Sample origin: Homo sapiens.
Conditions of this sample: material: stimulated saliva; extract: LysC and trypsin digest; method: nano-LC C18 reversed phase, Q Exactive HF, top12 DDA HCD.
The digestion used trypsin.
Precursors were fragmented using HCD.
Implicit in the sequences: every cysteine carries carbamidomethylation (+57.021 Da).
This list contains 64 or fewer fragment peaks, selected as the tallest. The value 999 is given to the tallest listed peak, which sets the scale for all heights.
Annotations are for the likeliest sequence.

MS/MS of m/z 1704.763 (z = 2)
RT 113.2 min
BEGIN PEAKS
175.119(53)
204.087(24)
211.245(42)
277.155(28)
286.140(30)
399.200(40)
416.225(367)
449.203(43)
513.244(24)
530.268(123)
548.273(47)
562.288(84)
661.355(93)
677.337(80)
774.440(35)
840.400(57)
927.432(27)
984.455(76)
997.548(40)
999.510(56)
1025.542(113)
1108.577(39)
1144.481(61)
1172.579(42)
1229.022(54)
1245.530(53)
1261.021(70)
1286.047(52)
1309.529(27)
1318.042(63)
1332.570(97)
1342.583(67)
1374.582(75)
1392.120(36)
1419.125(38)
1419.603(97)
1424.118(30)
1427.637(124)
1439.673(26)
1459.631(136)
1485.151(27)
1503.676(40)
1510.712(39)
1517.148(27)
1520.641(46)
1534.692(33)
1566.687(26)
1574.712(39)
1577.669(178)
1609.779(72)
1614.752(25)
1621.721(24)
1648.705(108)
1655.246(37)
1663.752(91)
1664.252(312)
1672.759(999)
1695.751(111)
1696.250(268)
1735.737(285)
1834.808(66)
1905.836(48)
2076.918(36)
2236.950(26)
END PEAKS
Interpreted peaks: 175.119 y1, 416.225 y4, 530.268 y5, 677.337 y6, 840.400 y7, 927.432 y8, 984.455 y9, 1144.481 y10, 1245.530 y11, 1332.570 y12, 1419.603 y13, 1520.641 y14, 1577.669 y15, 1648.705 y16, 1735.737 y17, 1834.808 y18, 1905.836 y19, 2236.950 y22, 1261.021 y24++, 1318.042 y25++, 1374.582 y26++, 1424.118 y27++, 1459.631 y28++, 1517.148 y29++, 1566.687 y30++, 277.155 b2, 562.288 b5, 661.355 b6, 774.440 b7, 1025.542 b9, 1172.579 b10, 1503.676 b13, 1574.712 b14, 399.200 y4-NH3, 513.244 y5-NH3, 1229.022 y24-CH4SO++, 1286.047 y25-CH4SO++, 1309.529 y25-NH3++, 1342.583 y26-CH4SO++, 1392.120 y27-CH4SO++, 1427.637 y28-CH4SO++, 1485.151 y29-CH4SO++, 1534.692 y30-CH4SO++, 1108.577 b10-CH4SO, 1439.673 b13-CH4SO, 1510.712 b14-CH4SO, 1609.779 b15-CH4SO, 997.548 a9, 1672.759 p-CH4SO++, 1695.751 p-H2O++, 1696.250 p-NH3++, 286.140 int VDA, 449.203 int YVDA
Plausible peptides:
1. IYVDAVINHM[+15.9949]CGNAVSAGTSSTCGSYFNPGSR - secure
Modified residues: oxidation on M10
Formula: C142H218N42O50S3
Calculated monoisotopic mass: 3407.4969 Da
Cleavages seen: 26 of 31
Order not shown by the fragments: I1-Y2, C11-N13, P29-S31